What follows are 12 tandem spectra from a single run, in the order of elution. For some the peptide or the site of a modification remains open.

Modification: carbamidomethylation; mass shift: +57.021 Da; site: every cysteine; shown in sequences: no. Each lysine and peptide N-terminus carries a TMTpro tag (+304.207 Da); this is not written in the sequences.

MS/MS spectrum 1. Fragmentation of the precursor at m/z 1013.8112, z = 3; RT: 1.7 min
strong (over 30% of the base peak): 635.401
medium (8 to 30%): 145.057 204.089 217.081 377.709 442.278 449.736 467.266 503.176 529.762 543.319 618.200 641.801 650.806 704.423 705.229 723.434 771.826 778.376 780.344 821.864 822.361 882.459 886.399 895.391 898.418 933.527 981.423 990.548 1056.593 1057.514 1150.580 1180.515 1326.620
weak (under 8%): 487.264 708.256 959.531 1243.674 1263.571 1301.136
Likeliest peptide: HTPNTSDNEGSDTEVCGPNSPSK selected as M+1 (firm, 99%)
Mods: only the fixed ones
Elemental formula: C111[13C]14H198N32[15N]4O49S
Annotation:
m/z 217.081: int DT
m/z 377.709: b4++
m/z 467.266: y6++
m/z 487.264: y7-NH3++
m/z 543.319: b2
m/z 635.401: y3
m/z 641.801: b9-H2O++
m/z 650.806: b9++
m/z 704.423: y4-H2O
m/z 771.826: b12-NH3++
m/z 780.344: b12++
m/z 821.864: b13-H2O++
m/z 822.361: b13-NH3++
m/z 895.391: b14++
m/z 933.527: y6
m/z 990.548: y7
m/z 1057.514: b7
m/z 1150.580: y8

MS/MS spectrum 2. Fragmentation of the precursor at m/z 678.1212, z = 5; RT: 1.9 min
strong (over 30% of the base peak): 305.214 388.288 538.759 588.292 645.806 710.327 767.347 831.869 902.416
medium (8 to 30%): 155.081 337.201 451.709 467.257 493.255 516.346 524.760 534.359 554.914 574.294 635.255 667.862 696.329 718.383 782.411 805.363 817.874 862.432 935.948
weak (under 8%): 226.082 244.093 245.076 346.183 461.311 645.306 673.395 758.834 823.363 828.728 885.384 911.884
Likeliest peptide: RPDGEGCVDENECQTKPGICENGR selected as M+1 (firm, 99%)
Mods: only the fixed ones
Elemental formula: C123[13C]14H223N39[15N]4O50S3
Annotation:
m/z 155.081: int PG
m/z 226.082: int EN-H2O
m/z 244.093: int EN
m/z 245.076: int DE
m/z 305.214: tag ion
m/z 337.201: b3++
m/z 346.183: y3
m/z 451.709: y8++
m/z 461.311: b1
m/z 516.346: int TK-H2O
m/z 534.359: int TK
m/z 538.759: b7++
m/z 588.292: b8++
m/z 635.255: y5
m/z 645.806: b9++
m/z 667.862: y9++
m/z 673.395: b3
m/z 710.327: b10++
m/z 718.383: y10++
m/z 758.834: b11-NH3++
m/z 767.347: b11++
m/z 782.411: y11++
m/z 805.363: y7
m/z 823.363: b12-NH3++
m/z 828.728: b16+++
m/z 831.869: b12++
m/z 862.432: y12++
m/z 885.384: y8-NH3
m/z 902.416: y8
m/z 911.884: b13++

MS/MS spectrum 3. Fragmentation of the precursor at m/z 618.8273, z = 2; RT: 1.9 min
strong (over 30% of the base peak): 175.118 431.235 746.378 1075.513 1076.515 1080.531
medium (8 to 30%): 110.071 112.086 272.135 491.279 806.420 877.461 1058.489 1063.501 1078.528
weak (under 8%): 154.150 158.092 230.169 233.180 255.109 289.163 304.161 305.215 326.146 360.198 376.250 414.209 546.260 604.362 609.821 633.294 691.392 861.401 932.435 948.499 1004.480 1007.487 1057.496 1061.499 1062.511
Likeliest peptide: ADLSDAANR (firm, 99%)
Mods: only the fixed ones
Elemental formula: C44[13C]7H86N14[15N]2O19
Cleavage: one end was not made by the enzyme
Annotation:
m/z 112.086: immonium R-NH3
m/z 158.092: y1-NH3
m/z 175.118: y1
m/z 272.135: y2-NH3
m/z 289.163: y2
m/z 305.215: tag ion
m/z 360.198: y3
m/z 376.250: b1
m/z 414.209: y4-NH3
m/z 431.235: y4
m/z 491.279: b2
m/z 546.260: y5
m/z 604.362: b3
m/z 609.821: prec-H2O++
m/z 633.294: y6
m/z 691.392: b4
m/z 746.378: y7
m/z 806.420: b5
m/z 861.401: y8
m/z 877.461: b6
m/z 948.499: b7

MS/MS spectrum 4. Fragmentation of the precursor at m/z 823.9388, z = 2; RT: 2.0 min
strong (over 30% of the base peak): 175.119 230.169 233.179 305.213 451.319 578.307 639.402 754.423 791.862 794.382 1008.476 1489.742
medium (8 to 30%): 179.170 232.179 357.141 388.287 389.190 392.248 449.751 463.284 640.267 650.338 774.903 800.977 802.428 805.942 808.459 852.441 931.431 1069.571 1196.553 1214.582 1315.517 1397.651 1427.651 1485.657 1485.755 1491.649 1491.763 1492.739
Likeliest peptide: SADTDVDTSK (firm, 99%)
Mods: only the fixed ones
Elemental formula: C56[13C]14H117N13[15N]4O27
Cleavage: one end was not made by the enzyme
Annotation:
m/z 305.213: tag ion
m/z 392.248: b1
m/z 451.319: y1
m/z 463.284: b2
m/z 578.307: b3
m/z 639.402: y3
m/z 754.423: y4
m/z 794.382: b5
m/z 1008.476: b7
m/z 1069.571: y7
m/z 1196.553: b9

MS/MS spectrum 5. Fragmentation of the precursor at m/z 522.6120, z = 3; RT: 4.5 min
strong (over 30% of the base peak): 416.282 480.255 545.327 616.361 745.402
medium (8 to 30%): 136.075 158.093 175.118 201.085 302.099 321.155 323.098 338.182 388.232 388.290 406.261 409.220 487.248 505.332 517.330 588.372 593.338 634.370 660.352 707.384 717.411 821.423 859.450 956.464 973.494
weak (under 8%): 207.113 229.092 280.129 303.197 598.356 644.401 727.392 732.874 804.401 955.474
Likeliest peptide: CRSHQLAAYR (firm, 99%)
Mods: only the fixed ones
Elemental formula: C60[13C]7H109N21[15N]2O18S
Cleavage: one end was not made by the enzyme
Annotation:
m/z 136.075: immonium Y
m/z 158.093: y1-NH3
m/z 175.118: y1
m/z 321.155: y2-NH3
m/z 338.182: y2
m/z 409.220: y3
m/z 480.255: y4
m/z 487.248: b5++
m/z 593.338: y5
m/z 955.474: b5-H2O
m/z 956.464: b5-NH3
m/z 973.494: b5

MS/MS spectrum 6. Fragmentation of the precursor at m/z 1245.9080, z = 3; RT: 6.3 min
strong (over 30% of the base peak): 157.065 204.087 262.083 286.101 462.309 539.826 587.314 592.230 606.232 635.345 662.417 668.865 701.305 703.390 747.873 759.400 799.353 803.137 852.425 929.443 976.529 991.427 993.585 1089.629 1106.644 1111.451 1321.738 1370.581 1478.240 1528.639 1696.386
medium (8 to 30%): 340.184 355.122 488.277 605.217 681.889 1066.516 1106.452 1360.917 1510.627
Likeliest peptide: RSLSRSISQ(+0.98)SSTDSYSSAASYTDSSDDEVSPR selected as M+2 (tentative, 45%); RSLSRSISQSSTDSYSSAASYTDSSDDEVSPR selected as M+3 (speculative, 15%)
Either deamidation, or the instrument picked a heavier isotope.
Annotation (first sequence):
m/z 587.314: y5
m/z 799.353: y7-H2O
m/z 991.427: y9
m/z 1106.452: y10
m/z 1111.451: y21-H2O++
m/z 1370.581: y12
m/z 1510.627: y14-H2O
m/z 1528.639: y14

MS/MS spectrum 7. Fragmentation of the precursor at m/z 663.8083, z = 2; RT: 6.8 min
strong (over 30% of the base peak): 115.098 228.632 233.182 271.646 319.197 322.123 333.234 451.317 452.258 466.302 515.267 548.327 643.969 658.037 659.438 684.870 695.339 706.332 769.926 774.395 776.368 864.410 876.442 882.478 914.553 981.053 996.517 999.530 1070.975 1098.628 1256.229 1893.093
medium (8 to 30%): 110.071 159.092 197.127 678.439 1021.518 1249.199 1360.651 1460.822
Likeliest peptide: DNDGWLTSD (speculative, 30%)
Annotation:
m/z 159.092: immonium W
m/z 322.123: y3
m/z 706.332: b4

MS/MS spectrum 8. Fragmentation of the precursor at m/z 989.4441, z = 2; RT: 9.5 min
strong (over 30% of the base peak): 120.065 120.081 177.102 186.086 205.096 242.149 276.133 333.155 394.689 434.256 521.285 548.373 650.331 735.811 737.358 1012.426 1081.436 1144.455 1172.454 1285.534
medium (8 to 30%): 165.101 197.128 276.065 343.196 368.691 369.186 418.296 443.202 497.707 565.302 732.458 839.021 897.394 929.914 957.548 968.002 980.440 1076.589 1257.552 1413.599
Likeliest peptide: ESESCDCLQGFQLT (firm, 99%)
Mods: only the fixed ones
Elemental formula: C75[13C]7H129N19[15N]2O31S2
Cleavage: one end was not made by the enzyme
Annotation:
m/z 120.065: y1
m/z 120.081: immonium F
m/z 177.102: int GF-CO
m/z 186.086: int QG
m/z 205.096: int GF
m/z 242.149: int LQ
m/z 276.065: int CD
m/z 276.133: int FQ
m/z 333.155: int QGF
m/z 343.196: y3-H2O
m/z 434.256: b1
m/z 521.285: b2
m/z 565.302: y5
m/z 650.331: b3
m/z 737.358: b4
m/z 897.394: b5
m/z 980.440: prec-H2O++
m/z 1012.426: b6
m/z 1144.455: a7
m/z 1172.454: b7
m/z 1285.534: b8
m/z 1413.599: b9

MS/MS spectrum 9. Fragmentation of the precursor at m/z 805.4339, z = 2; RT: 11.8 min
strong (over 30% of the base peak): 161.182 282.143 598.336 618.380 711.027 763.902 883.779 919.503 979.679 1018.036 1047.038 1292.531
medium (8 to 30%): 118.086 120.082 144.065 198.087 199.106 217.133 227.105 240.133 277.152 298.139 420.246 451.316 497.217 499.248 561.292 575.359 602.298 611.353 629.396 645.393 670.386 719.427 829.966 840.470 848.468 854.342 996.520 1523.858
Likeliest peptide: DVVTEAIYPEAV (fair, 80%)
Annotation:
m/z 118.086: y1
m/z 420.246: b1
m/z 618.380: b3
m/z 719.427: b4
m/z 848.468: b5
m/z 919.503: b6

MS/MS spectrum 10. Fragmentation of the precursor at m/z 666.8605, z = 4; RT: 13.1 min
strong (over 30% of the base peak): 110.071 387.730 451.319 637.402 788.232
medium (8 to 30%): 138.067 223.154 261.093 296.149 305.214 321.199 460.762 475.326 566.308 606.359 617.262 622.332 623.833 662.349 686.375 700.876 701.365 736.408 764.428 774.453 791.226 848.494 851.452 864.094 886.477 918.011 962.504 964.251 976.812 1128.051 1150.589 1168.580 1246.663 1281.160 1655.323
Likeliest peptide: AVMEQ(+0.98)FRHLPMPFHWK selected as M+1 (tentative, 45%)
Annotation:
m/z 110.071: immonium H
m/z 305.214: tag ion
m/z 387.730: y3++
m/z 451.319: y1
m/z 475.326: b2
m/z 606.359: b3
m/z 623.833: y7++
m/z 637.402: y2
m/z 662.349: prec-NH3++++
m/z 700.876: b9-NH3++
m/z 774.453: y3
m/z 1150.589: b7-NH3
m/z 1246.663: y7

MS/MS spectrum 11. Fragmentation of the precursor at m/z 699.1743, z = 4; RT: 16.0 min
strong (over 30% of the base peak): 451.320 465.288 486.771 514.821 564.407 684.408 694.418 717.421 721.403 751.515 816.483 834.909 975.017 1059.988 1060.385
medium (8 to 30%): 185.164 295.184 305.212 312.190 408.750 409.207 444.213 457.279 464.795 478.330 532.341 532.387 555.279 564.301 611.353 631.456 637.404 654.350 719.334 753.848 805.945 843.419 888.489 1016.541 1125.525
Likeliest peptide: LNGQVLVFTLPLTDQVSVIK selected as M+1 (good, 90%)
Mods: only the fixed ones
Elemental formula: C117[13C]14H220N26[15N]4O35
Annotation:
m/z 305.212: tag ion
m/z 312.190: int TLP
m/z 451.320: y1
m/z 532.341: b2
m/z 555.279: int PLTDQ
m/z 564.407: y2
m/z 654.350: int PLTDQV
m/z 694.418: prec-H2O++++
m/z 717.421: b4
m/z 816.483: b5

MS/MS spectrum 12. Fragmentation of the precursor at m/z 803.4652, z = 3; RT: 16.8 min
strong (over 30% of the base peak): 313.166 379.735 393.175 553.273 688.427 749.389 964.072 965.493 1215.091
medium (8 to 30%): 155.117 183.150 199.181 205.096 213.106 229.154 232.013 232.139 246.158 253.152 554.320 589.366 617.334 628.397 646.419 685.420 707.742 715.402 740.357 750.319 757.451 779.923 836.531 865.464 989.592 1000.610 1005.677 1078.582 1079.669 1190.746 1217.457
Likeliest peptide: VQGVSLTALRLLLADAYSGR selected as M+1 (fair, 75%)
Annotation:
m/z 232.139: y2
m/z 553.273: y5
m/z 589.366: b3
m/z 688.427: b4
m/z 757.451: b5-H2O
m/z 965.493: y9
m/z 989.592: b7
m/z 1078.582: y10

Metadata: Taxonomy: Homo sapiens. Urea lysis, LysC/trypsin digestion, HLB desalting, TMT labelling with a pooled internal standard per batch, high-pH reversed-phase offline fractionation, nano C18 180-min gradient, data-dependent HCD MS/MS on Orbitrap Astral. Conditions of this sample: run type: fraction series; material: spinal cord tissue; extract: high-pH reversed-phase peptide fraction; fraction: 43. Proteolytic enzyme: trypsin. The peptide ions were fragmented by HCD; the mass spectrometer was Orbitrap Astral.